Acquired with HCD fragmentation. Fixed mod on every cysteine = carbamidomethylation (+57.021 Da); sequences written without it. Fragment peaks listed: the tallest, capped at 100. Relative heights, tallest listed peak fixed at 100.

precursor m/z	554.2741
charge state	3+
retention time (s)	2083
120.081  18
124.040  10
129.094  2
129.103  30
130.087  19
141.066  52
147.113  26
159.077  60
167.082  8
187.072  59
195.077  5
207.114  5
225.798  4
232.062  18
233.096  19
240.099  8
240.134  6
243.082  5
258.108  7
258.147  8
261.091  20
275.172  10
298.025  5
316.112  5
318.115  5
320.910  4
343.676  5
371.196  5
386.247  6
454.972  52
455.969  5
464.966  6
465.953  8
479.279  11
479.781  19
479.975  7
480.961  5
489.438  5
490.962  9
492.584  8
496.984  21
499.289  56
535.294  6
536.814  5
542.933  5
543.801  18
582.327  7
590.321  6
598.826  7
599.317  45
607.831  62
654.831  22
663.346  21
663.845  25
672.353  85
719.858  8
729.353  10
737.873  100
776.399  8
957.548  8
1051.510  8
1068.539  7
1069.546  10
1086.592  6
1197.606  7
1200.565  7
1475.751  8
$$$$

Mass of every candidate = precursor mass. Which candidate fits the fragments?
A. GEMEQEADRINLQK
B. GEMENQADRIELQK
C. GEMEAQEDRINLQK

Answer: A

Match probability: 99%
Assigned peaks: 129.103 is y1-H2O | 130.087 is y1-NH3 | 147.113 is y1 | 159.077 is a2 | 187.072 is b2 | 233.096 is internal EM-CO | 240.099 is internal EQ-H2O | 243.082 is internal EM-H2O | 258.108 is internal EQ | 258.147 is y2-NH3 | 261.091 is internal EM | 275.172 is y2 | 318.115 is b3 | 386.247 is y6(2+) | 479.279 is y8(2+) | 543.801 is y9(2+) | 598.826 is y10-H2O(2+) | 599.317 is y10-NH3(2+) | 607.831 is y10(2+) | 663.346 is y11-H2O(2+) | 663.845 is y11-NH3(2+) | 672.353 is y11(2+) | 729.353 is y12-NH3(2+) | 737.873 is y12(2+) | 957.548 is y8 | 1086.592 is y9